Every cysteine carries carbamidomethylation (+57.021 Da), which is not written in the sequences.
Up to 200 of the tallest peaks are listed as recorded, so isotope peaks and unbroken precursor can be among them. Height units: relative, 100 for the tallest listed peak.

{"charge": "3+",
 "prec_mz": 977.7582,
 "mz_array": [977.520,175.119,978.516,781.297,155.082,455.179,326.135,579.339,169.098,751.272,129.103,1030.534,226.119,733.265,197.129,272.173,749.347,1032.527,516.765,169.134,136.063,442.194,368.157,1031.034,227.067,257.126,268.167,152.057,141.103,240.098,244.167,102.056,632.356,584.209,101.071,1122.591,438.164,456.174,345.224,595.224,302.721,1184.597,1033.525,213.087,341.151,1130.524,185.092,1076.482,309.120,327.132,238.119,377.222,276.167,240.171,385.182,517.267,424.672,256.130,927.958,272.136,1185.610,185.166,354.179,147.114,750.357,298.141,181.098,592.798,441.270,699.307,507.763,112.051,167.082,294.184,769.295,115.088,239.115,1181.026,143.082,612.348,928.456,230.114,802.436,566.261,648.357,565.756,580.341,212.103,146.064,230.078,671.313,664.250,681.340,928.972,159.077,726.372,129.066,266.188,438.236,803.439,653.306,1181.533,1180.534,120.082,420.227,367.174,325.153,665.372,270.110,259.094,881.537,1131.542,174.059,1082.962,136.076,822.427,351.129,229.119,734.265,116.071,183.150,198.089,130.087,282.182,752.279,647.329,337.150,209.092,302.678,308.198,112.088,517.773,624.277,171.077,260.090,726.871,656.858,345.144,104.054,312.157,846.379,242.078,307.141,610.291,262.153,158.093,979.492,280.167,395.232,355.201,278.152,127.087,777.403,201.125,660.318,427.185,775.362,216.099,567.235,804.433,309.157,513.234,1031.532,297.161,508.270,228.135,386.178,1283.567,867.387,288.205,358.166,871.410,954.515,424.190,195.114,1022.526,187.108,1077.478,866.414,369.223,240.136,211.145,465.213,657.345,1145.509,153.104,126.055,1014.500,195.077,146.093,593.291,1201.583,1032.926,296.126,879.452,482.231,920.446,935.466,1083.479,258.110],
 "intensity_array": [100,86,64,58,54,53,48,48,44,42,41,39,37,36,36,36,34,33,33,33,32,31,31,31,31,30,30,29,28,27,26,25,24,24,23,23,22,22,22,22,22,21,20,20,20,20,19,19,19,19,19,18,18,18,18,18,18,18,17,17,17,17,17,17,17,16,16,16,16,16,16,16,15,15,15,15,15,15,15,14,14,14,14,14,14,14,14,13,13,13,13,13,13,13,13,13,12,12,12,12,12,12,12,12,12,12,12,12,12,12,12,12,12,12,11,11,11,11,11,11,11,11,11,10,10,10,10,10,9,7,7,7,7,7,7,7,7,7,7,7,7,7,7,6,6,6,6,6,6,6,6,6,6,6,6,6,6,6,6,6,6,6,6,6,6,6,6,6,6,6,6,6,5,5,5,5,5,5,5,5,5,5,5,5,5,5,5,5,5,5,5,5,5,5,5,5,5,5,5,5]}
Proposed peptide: QQQQQQQQQNLAATADMNGGVGMMDPN
Estimated probability: 0.60
Measured neutral mass: 2930.253 Da
Peak identities: 368.157 [b3-NH3+] | 257.126 [b2+] | 240.098 [b2-NH3+] | 101.071 [a1+] | 213.087 [y2-NH3+] | 327.132 [y3-H2O+] | 385.182 [b3+] | 239.115 [b2-H2O+] | 230.114 [y2+] | 212.103 [y2-H2O+] | 664.250 [y6+] | 367.174 [b3-H2O+] | 624.277 [b5-NH3+] | 345.144 [y3+] | 104.054 [M immonium] | 513.234 [b4+]

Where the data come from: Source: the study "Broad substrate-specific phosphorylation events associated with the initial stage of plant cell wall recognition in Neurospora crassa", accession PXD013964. In terms of species, the sample is from Neurospora crassa. The sample: strain: FGSC 2489; genotype: wild type; medium: Vogel's salts, pre-grown on 2% sucrose; treatment: glucomannodextrins; dose: 2 mM; time: 2 minute; extract: IMAC phosphopeptide enrichment. Digestion was done with trypsin. These spectra were measured on Q Exactive.